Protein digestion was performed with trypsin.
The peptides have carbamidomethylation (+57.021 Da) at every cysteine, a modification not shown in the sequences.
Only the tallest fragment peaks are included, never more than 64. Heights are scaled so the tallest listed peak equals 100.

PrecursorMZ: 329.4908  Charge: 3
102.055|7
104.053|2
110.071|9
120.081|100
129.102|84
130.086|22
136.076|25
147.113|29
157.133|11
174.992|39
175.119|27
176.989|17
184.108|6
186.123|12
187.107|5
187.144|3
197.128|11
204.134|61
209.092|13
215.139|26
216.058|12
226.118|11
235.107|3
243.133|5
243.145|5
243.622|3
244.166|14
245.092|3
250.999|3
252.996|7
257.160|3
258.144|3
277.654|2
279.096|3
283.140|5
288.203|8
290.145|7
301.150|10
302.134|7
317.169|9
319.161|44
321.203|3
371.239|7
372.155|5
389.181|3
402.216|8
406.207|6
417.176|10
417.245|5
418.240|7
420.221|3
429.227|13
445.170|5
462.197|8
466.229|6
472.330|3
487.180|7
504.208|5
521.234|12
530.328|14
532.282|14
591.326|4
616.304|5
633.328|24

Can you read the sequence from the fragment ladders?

Precursor: m/z 329.4908; charge: 3+; neutral mass: 985.451 Da.

From a start of water plus a proton (19.018), the y ions read from the C-terminal end:
y1 147.113: +128.095 = K
y2 204.134: +57.021 = G
y3 319.161: +115.027 = a gap consistent with D
y4 466.229: +147.068 = F
Subtract the last y ion from the whole peptide (MH+): 520.23 = an unresolved gap

Reading the b ions from the N-terminus, with a proton (1.007) as the start:
b2 243.145: +242.138 = a gap that may be E + L/I, or K + N (this step gives no order)
b3 406.207: +163.062 = Y
b4 521.234: +115.027 = D

What the steps support is [242.138 Da]YDF[115.027 Da]GK; they leave the rest open.

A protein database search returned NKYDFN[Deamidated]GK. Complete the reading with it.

The gap of 242.138 is NK, calculated 242.138.
The gap of 115.027 is N[Deamidated], calculated 115.027.
Calculated mass 985.451 Da; observed 985.451 Da.

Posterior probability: 90%
Other candidates: AYTNAFDGK - 10%
Identified fragments for the first candidate: imm(F) 120.081; y1-18 129.102; y1-17 130.086; imm(Y) 136.076; y1 147.113; y2-18 186.123; y2-17 187.107; y2 204.134; b2-17 226.118; b2 243.145; YD internal 279.096; y3-18 301.150; y3-17 302.134; y3 319.161; b3-17 389.181; b3 406.207; y4 466.229; b4-17 504.208; b4 521.234